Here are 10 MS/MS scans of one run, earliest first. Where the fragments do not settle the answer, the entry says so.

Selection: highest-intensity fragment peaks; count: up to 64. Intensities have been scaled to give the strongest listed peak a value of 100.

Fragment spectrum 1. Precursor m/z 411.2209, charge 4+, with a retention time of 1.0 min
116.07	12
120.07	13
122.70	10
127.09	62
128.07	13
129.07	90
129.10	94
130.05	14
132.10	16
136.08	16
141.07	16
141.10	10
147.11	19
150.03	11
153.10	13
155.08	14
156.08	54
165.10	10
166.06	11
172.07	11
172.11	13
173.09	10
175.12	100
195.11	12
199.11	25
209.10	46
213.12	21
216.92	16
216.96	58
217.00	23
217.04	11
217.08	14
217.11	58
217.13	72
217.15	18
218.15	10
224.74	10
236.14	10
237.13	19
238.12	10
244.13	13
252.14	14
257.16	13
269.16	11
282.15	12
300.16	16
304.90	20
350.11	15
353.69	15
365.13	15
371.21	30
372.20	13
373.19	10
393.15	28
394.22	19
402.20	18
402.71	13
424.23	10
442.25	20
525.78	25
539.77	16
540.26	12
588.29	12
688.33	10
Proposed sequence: unknown
Measured neutral mass: 1640.854 Da

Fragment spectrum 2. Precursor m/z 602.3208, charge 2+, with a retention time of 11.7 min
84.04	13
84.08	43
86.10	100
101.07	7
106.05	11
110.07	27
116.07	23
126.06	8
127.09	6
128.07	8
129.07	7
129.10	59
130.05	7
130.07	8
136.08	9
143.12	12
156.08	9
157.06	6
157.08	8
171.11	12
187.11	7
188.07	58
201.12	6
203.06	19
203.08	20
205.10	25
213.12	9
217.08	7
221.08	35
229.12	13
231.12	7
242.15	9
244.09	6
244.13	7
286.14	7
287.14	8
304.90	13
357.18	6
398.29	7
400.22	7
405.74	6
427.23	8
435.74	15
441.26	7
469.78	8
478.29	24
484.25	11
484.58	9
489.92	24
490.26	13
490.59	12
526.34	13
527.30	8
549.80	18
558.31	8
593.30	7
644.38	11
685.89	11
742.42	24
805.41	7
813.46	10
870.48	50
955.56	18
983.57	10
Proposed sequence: RKLQTDAGIDS 0.95
Measured neutral mass: 1202.627 Da
Peak annotations: y1 (106.05); y2 (221.08); b3 (398.29); b4 (526.34); b6 (742.42); b7 (813.46); b8 (870.48); b8^2 (435.74); b9 (983.57); b10^2 (549.80); b8-NH3^2 (427.23); int. AGI (242.15); int. DAG (244.09); int. GID (286.14); int. DAGI (357.18); imm Q-NH3 (84.04); imm K-NH3 (84.08); imm L/I (86.10); imm Q (101.07)

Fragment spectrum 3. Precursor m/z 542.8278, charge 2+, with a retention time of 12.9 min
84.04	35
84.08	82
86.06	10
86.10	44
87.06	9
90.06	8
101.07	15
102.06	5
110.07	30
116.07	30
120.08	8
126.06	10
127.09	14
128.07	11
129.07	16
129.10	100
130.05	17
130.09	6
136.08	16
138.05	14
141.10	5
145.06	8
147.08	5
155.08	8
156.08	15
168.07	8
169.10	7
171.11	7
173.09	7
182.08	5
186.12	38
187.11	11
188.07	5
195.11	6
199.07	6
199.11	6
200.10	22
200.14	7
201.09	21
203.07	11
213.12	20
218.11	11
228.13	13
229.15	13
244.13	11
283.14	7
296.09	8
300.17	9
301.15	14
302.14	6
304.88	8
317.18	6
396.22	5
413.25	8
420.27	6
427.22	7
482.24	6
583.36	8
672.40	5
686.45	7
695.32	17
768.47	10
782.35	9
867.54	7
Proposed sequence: GKNLGKAVVQA 0.95
Measured neutral mass: 1083.641 Da
Peak annotations: y1 (90.06); y2 (218.11); y3 (317.18); y7 (672.40); b2 (186.12); b3 (300.17); b4 (413.25); b8 (768.47); b9 (867.54); y2-H2O (200.10); y2-NH3 (201.09); b2-NH3 (169.10); b3-NH3 (283.14); b4-NH3 (396.22); imm Q-NH3 (84.04); imm K-NH3 (84.08); imm L/I (86.10); imm N (87.06); imm Q (101.07)

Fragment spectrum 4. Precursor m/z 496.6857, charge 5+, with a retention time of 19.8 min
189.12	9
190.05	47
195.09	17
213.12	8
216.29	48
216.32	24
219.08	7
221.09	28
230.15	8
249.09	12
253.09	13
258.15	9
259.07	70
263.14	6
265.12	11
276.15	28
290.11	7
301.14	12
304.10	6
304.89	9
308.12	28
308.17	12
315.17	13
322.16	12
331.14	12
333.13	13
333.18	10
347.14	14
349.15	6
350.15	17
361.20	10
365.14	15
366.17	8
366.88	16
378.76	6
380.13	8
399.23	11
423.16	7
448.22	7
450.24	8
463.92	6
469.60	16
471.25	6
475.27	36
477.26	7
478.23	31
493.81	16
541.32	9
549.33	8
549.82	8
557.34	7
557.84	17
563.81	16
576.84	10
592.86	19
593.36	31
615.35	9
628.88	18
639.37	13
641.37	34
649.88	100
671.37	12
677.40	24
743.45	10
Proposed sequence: RAWGGKKENVPAAQTELIKRAR 0.90
Measured neutral mass: 2478.392 Da
Peak annotations: y6^2 (378.76); y8^2 (493.81); y9^2 (557.84); y10^2 (593.36); y11^2 (628.88); y12^2 (677.40); b4 (471.25); b10^2 (563.81); y9-NH3^2 (549.33)

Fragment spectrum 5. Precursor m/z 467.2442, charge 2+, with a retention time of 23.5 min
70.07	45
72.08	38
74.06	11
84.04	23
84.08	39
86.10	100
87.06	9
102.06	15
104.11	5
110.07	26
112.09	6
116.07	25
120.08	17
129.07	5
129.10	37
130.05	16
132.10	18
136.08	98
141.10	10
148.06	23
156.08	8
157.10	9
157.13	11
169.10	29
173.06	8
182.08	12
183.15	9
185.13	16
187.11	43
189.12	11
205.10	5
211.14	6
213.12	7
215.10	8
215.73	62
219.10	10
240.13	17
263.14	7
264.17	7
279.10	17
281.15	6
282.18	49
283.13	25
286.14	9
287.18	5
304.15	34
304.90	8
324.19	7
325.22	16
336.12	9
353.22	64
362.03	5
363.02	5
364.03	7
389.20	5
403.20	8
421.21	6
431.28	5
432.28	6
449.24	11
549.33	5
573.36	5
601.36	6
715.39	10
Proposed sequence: TMRIVNAE 0.45; something unlisted 0.55
Measured neutral mass: 932.474 Da
Peak annotations: y1 (148.06); y2 (219.10); b3 (389.20); b5 (601.36); b6 (715.39); y1-H2O (130.05); a1 (74.06); a2 (205.10); a5 (573.36); imm V (72.08); imm E-H2O (84.04); imm L/I (86.10); imm N (87.06); imm E (102.06); imm R-NH3 (112.09)

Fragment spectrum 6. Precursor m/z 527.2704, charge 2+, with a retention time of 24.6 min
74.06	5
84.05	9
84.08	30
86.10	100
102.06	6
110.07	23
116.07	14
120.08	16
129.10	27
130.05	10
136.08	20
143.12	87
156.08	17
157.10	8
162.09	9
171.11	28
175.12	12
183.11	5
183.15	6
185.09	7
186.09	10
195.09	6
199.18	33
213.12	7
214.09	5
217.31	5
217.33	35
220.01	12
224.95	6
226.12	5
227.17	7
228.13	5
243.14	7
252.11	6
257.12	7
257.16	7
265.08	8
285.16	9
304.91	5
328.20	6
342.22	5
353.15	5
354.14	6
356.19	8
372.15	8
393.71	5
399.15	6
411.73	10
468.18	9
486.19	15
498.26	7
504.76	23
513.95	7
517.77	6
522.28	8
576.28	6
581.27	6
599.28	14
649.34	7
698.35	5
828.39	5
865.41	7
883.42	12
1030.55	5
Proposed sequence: AVGGAVLGGHTD 0.99
Measured neutral mass: 1052.526 Da
Peak annotations: y3 (372.15); y5 (486.19); y6 (599.28); y7 (698.35); y10 (883.42); b2 (171.11); b3 (228.13); b4 (285.16); b5 (356.19); y3-H2O (354.14); y5-H2O (468.18); y6-H2O (581.27); y10-H2O (865.41); a2 (143.12); a4 (257.16); a5 (328.20); int. VG-CO (129.10); int. VG (157.10); int. GGA (186.09); int. GH (195.09); int. GGH (252.11); imm T (74.06); imm L/I (86.10); imm H (110.07)

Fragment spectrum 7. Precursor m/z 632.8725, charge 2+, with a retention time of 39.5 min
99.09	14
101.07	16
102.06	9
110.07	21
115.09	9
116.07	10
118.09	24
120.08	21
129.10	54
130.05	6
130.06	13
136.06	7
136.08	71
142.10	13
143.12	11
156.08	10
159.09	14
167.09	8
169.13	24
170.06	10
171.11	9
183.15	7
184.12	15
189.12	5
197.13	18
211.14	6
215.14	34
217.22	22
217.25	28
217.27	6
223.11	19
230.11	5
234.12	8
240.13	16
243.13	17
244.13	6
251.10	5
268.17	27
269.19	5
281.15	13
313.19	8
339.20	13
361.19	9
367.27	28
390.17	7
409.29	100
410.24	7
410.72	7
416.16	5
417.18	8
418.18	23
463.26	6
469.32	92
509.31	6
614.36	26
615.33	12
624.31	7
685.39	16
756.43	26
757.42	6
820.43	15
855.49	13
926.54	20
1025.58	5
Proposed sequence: AAPVAVAAPAVRTA 0.90
Measured neutral mass: 1263.730 Da
Peak annotations: y6 (614.36); y7 (685.39); y8 (756.43); y9 (855.49); y10 (926.54); b3 (240.13); b4 (339.20); b5 (410.24); b6 (509.31); a2 (115.09)

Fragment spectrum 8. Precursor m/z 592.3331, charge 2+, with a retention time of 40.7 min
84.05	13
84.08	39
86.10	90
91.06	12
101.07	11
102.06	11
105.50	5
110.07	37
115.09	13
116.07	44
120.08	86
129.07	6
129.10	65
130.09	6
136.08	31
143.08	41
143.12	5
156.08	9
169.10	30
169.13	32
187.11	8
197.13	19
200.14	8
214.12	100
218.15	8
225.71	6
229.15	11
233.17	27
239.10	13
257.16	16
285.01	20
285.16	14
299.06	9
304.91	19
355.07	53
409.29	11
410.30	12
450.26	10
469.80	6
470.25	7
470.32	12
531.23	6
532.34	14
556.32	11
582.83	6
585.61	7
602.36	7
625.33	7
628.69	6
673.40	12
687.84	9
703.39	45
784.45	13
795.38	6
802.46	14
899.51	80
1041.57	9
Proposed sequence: AAAAPVFAARAAP 0.99
Measured neutral mass: 1182.652 Da
Peak annotations: y1 (116.07); y2 (187.11); y6 (556.32); y7 (703.39); y8 (802.46); y9 (899.51); y9^2 (450.26); y11 (1041.57); b2 (143.08); b3 (214.12); b4 (285.16); y2-H2O (169.10); a2 (115.09); a4 (257.16); imm F (120.08)

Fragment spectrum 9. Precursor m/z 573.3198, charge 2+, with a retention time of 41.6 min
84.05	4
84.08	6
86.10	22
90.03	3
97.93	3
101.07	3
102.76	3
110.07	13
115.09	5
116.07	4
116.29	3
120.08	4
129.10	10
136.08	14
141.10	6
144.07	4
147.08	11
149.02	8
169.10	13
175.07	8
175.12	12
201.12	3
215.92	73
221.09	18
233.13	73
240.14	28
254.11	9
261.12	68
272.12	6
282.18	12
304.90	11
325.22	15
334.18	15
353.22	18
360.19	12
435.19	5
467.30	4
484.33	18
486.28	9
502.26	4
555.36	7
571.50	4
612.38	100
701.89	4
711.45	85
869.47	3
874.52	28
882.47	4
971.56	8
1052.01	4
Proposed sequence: unidentified
Measured neutral mass: 1144.625 Da

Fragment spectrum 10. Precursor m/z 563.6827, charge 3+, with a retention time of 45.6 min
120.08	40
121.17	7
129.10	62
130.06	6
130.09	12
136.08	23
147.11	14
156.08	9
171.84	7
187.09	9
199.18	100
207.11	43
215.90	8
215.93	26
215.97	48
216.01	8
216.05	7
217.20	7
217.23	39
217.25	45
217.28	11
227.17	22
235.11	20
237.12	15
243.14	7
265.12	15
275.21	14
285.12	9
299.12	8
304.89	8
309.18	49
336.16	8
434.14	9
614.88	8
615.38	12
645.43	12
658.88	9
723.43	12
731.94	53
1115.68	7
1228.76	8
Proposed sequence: LISFIDNKIKELKK 0.90
Measured neutral mass: 1688.026 Da
Peak annotations: y1 (147.11); y2 (275.21); y5 (645.43); y9 (1115.68); y10 (1228.76); y10^2 (614.88); y12^2 (731.94); b2 (227.17); y1-H2O (129.10); y1-NH3 (130.09); y12-NH3^2 (723.43); a2 (199.18); imm F (120.08)

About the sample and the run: Sampled organism(s): Hermetia illucens. Sample conditions: material: whole larvae; time: fifth-instar larvae, 24 h after challenge; treatment: untreated control; extract: 8 M urea lysate, ultrafiltration filtrate (peptides). The peptides were measured without protease digestion. Measured on Q Exactive HF-X (HCD).